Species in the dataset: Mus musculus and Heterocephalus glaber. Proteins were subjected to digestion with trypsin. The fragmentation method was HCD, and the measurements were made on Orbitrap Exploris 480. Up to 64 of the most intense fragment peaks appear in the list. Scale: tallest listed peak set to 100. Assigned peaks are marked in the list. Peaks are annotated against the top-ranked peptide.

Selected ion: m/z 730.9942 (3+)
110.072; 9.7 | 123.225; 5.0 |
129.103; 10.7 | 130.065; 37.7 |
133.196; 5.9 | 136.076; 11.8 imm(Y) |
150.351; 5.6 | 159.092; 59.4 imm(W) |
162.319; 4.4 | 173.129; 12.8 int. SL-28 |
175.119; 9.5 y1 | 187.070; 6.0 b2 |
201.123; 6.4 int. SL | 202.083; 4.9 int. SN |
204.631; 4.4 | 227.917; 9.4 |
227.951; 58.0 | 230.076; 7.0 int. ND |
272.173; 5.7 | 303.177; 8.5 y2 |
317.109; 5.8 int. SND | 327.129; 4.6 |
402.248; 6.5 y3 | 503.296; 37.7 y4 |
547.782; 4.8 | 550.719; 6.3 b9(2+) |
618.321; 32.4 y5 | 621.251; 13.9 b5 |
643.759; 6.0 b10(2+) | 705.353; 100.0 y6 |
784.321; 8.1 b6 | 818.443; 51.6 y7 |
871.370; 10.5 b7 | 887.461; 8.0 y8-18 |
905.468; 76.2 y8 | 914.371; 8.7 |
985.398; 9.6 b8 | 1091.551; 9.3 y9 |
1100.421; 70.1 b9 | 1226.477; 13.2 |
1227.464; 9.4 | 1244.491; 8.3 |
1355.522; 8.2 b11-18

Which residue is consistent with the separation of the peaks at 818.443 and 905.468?
Taking the difference yields 87.025, in agreement with serine (S), residue mass 87.032.

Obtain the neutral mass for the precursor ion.
M = (m/z − 1.00728) × 3 = 2189.961 Da.

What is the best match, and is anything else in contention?
  GEYRDYSNDWSLSDTVQR (confident)

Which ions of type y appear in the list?
y1, y2, y3, y4, y5, y6, y7, y8 and y9.

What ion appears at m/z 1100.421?
m/z 1100.421, ion b9, the first 9 residues (GEYRDYSND), charge 1+.